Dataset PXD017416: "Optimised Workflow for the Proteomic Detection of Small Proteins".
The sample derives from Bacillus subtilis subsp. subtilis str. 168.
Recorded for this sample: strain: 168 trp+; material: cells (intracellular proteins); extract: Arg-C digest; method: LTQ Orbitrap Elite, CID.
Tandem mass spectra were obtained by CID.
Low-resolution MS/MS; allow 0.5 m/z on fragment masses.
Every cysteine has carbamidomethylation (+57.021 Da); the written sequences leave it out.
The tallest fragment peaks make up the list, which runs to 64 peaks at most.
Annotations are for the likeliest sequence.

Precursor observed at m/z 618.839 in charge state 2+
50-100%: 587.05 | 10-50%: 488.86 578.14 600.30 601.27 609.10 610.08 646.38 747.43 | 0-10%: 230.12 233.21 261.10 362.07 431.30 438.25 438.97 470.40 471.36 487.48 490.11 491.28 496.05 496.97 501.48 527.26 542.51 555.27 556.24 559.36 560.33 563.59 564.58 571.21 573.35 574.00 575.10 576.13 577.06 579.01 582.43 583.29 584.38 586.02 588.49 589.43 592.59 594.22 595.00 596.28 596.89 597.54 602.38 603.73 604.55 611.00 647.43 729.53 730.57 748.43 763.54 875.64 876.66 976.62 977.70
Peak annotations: 431.30 [y4+]; 559.36 [y5+]; 646.38 [y6+]; 747.43 [y7+]; 875.64 [y8+]; 976.62 [y9+]; 488.86 [y9++]; 573.35 [b5-H2O+]; 647.43 [y6+ isotope]; 748.43 [y7+ isotope]; 876.66 [y8+ isotope]; 977.70 [y9+ isotope]
First choice: M[Oxidation]ITKTSKNAAR (99%)
Intensity explained: 21% | Cleavages seen: 6 of 10 | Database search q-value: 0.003 | Species: Bacillus subtilis | Neutral mass: 1235.663 Da